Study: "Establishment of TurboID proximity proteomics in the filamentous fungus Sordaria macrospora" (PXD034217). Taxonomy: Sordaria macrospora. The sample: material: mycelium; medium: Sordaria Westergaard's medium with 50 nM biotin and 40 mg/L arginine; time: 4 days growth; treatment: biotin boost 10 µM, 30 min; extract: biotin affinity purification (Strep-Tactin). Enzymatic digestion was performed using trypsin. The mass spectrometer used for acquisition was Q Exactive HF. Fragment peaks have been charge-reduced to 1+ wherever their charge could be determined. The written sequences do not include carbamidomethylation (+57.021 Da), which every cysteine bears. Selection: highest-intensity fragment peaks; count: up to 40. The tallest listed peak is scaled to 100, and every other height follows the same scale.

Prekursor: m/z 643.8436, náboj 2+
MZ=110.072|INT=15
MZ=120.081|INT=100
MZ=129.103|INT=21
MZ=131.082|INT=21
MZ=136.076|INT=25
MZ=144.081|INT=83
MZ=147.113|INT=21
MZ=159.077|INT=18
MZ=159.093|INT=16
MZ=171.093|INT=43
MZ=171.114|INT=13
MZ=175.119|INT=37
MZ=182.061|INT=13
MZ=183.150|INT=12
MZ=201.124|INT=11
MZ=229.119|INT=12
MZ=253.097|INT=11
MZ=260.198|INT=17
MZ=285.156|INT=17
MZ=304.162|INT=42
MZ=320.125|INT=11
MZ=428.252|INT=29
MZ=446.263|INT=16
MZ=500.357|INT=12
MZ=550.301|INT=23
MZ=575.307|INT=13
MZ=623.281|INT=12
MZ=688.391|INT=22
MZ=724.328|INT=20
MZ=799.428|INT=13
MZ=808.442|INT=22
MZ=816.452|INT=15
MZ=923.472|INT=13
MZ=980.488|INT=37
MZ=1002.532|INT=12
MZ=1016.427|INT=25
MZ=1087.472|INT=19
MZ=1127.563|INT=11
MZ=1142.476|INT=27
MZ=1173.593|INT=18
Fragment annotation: y1+ (147.11), y2+ (260.20), y4+ (446.26), y5+ (575.31), y6+ (688.39), y7+ (816.45), y8+ (1002.53), y10+ (1173.59), b2+ (171.11), b3+ (285.16), y1-H2O+ (129.10), y4-H2O+ (428.25), y7-NH3+ (799.43), imm(W) (159.09)
Top hit: IGNWQLEGELK (0.99)
Modified residues: none; Precursor error: +4.7 ppm; Bonds covered: 9 of 10; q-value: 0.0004; Taxon: Sordaria macrospora; Peptide ends: one end was not made by the enzyme; Order not shown by the fragments: G8-E9